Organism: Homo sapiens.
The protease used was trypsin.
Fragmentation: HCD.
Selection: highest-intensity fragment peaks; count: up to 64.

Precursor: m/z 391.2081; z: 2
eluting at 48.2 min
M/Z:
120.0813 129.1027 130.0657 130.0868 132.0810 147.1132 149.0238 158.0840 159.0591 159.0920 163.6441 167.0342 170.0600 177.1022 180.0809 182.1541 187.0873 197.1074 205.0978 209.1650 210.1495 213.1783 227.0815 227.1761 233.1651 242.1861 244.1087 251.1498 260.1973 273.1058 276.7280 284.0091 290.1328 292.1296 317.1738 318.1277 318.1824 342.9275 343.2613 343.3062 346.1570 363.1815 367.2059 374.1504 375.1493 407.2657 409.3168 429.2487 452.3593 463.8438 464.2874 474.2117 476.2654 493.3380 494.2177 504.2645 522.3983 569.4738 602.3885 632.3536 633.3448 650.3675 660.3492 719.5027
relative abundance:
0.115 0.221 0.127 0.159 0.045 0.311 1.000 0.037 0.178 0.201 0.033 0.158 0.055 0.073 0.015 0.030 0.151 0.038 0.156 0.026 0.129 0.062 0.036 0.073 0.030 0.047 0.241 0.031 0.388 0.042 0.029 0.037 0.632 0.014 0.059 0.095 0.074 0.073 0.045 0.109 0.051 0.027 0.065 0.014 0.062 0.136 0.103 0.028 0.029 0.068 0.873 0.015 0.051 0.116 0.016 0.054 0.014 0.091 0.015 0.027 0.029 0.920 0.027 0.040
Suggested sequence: MWGFLK, probability 0.98
Formula: C39H56N8O7S
Calculated mass: 780.3993 Da
Precursor error: +3.0 ppm
Intensity explained: 59%
Organism: Homo sapiens
Observed mass: 780.402 Da
Peaks accounted for: 120.0813 [F immonium], 129.1027 [y(1)-18], 130.0868 [y(1)-17], 147.1132 [y(1)], 159.0920 [W immonium], 177.1022 [int. GF-28], 205.0978 [int. GF], 242.1861 [y(2)-18], 244.1087 [int. WG], 260.1973 [y(2)], 290.1328 [a(2)], 317.1738 [y(5)-17^2+], 318.1277 [b(2)], 318.1824 [int. GFL], 375.1493 [b(3)], 407.2657 [y(3)], 464.2874 [y(4)], 504.2645 [int. WGFL], 633.3448 [y(5)-17], 650.3675 [y(5)]